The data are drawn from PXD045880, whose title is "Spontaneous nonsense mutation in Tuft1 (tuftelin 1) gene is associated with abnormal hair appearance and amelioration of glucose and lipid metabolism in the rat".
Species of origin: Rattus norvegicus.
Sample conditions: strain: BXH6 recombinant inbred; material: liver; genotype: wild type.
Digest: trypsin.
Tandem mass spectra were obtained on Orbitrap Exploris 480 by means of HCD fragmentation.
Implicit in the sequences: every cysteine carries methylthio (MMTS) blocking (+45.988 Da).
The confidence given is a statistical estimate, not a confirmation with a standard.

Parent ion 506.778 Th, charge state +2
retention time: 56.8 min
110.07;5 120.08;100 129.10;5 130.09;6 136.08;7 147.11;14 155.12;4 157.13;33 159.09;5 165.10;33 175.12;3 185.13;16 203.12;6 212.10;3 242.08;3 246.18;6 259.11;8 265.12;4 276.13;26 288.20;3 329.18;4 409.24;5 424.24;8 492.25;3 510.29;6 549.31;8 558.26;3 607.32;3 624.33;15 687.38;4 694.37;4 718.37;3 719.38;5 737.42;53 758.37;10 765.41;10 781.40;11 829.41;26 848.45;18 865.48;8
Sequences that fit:
* FQINTYVK 99%
PTMs: none | Elemental formula: C48H73N11O13 | Theoretical neutral mass: 1011.5389 Da | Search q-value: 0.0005 | Organism: Rattus norvegicus | Neutral mass: 1011.541 Da
Explained peaks: 147.11 [y1] | 246.18 [y2] | 409.24 [y3] | 510.29 [y4] | 624.33 [y5] | 737.42 [y6] | 865.48 [y7] | 276.13 [b2] | 129.10 [y1-18] | 130.09 [y1-17] | 848.45 [y7-17] | 424.24 [y7-18^2] | 259.11 [b2-17] | 265.12 [int TY] | 329.18 [int INT] | 492.25 [int INTY] | 120.08 [imm F] | 136.08 [imm Y]